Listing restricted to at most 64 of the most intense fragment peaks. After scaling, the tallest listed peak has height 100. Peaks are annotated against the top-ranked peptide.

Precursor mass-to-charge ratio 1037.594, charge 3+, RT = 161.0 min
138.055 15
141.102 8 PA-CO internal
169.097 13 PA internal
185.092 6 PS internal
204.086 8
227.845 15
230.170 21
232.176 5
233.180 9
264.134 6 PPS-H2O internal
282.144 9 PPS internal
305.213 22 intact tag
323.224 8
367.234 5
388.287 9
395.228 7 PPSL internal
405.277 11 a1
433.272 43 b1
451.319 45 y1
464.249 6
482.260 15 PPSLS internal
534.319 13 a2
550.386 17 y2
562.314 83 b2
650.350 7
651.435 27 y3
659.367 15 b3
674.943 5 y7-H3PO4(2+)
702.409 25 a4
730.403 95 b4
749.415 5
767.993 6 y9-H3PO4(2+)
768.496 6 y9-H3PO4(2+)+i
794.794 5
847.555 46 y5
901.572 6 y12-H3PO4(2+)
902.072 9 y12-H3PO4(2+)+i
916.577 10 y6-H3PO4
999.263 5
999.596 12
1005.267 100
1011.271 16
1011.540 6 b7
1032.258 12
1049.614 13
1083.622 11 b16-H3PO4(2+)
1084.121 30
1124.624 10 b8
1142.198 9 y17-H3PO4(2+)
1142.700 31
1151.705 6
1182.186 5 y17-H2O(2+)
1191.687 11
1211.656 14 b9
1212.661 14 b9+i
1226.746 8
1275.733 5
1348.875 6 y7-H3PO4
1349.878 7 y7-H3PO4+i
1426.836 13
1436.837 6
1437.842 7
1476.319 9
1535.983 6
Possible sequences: {"[+304.2071]-QEPAPPSLSPAVSVK[+304.2071]S[+79.9663]PVTVK[+304.2071]": "firm, 99%"}
Formula: C119[13C]21H236N27[15N]6O42P | Intensity explained: 61% | Cleavages seen: 11 of 20 | Precursor neutral mass: 3109.760 Da

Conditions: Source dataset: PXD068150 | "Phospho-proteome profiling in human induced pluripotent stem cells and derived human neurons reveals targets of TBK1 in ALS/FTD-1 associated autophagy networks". The sample derives from Homo sapiens. Conditions of this sample: method: TMTpro 18-plex, Orbitrap HCD MS2. The sample was digested using trypsin. The fragmentation method was HCD.